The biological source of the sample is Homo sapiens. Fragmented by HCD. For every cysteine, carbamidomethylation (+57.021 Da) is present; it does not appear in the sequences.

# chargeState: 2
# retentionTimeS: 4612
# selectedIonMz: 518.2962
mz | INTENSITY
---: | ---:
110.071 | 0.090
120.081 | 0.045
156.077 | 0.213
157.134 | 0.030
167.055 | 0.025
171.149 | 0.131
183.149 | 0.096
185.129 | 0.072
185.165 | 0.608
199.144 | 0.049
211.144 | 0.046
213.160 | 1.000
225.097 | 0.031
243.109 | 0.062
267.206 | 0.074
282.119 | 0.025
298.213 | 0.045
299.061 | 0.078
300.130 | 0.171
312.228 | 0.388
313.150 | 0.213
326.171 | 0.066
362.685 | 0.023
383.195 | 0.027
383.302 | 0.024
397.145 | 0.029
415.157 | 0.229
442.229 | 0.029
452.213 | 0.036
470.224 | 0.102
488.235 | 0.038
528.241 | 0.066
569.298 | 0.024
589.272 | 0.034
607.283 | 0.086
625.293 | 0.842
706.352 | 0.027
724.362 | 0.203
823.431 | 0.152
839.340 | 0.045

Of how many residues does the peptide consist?
It contains 10 residues.

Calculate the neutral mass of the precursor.
Using (m/z − 1.00728) × 2, the mass is 1034.578 Da.

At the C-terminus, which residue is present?
Histidine [H].

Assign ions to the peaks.
156.077  y1
243.109  y2
300.130  y3
415.157  y4
528.241  y5
625.293  y6
313.150  y6^2
724.362  y7
362.685  y7^2
823.431  y8
213.160  b2
312.228  b3
225.097  y2-18
282.119  y3-18
397.145  y4-18
607.283  y6-18
706.352  y7-18
185.165  a2
171.149  int. VV-28
183.149  int. PI-28
199.144  int. VV
211.144  int. PI
326.171  int. PID
383.195  int. PIDG
470.224  int. PIDGS
110.071  imm. H

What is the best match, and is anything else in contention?
VLVVPIDGSH
Est. probability: 99%